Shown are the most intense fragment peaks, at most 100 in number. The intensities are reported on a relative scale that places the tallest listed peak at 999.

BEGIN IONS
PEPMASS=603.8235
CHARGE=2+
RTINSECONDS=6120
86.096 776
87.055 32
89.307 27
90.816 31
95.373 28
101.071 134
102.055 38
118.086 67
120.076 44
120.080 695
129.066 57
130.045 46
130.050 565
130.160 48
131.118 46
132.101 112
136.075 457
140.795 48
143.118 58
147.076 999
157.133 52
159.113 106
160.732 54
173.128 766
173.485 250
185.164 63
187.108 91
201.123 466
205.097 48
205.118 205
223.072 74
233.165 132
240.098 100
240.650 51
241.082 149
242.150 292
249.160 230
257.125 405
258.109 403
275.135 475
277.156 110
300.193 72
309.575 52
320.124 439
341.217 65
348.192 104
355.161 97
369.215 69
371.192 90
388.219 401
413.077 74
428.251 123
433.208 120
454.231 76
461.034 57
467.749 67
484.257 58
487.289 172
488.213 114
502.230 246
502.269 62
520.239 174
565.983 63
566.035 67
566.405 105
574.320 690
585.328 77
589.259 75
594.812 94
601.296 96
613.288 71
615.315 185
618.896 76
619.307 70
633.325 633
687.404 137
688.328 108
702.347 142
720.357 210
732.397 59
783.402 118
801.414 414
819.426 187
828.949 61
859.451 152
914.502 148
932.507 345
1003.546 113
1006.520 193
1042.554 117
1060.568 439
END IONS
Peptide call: SLFGDISVLQQ (prob. 0.99)
Modifications: none | Elemental formula: C54H87N13O18 | Precursor mass error: +2.7 ppm | Explained intensity: 74% | Bonds covered: 8 of 10 | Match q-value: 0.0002 | Observed mass: 1205.632 Da | Order not shown by the fragments: S1-L2, G4-D5
Matched peaks: 147.076 (y1) | 86.096 (imm. L/I) | 173.128 (a2) | 120.080 (imm. F) | 574.320 (y5) | 633.325 (b6) | 130.050 (y1-NH3) | 275.135 (y2) | 201.123 (b2) | 320.124 (internal FGD) | 1060.568 (b10) | 801.414 (b8-H2O) | 257.125 (y2-H2O) | 258.109 (y2-NH3) | 388.219 (y3) | 932.507 (b9) | 242.150 (internal LQ) | 502.230 (b5-H2O) | 720.357 (b7) | 1006.520 (y9) | 819.426 (b8) | 615.315 (b6-H2O) | 520.239 (b5) | 487.289 (y4) | 859.451 (y8) | 914.502 (b9-H2O) | 702.347 (b7-H2O) | 687.404 (y6) | 101.071 (imm. Q) | 428.251 (internal SVLQ) | 433.208 (internal LFGD) | 1042.554 (b10-H2O) | 159.113 (internal SV-CO) | 348.192 (b3) | 594.812 (p-H2O^2+) | 187.108 (internal SV) | 371.192 (y3-NH3) | 300.193 (internal ISV) | 341.217 (internal VLQ) | 129.066 (y1-H2O) | 205.097 (internal FG)

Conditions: The sample originates from Homo sapiens. Experimental condition: run type: fraction series; strain: SK-N-MC expressing HLA-A*02:01; material: cells; health: Ewing sarcoma; treatment: interferon gamma; dose: 100 IU/mL; time: 24 h; extract: HLA class I peptides (bb7.2 immunoprecipitation); fraction: 2. Keep in mind that nobody digested this sample with a protease before measuring it. How were the spectra acquired? On Orbitrap Fusion, using HCD.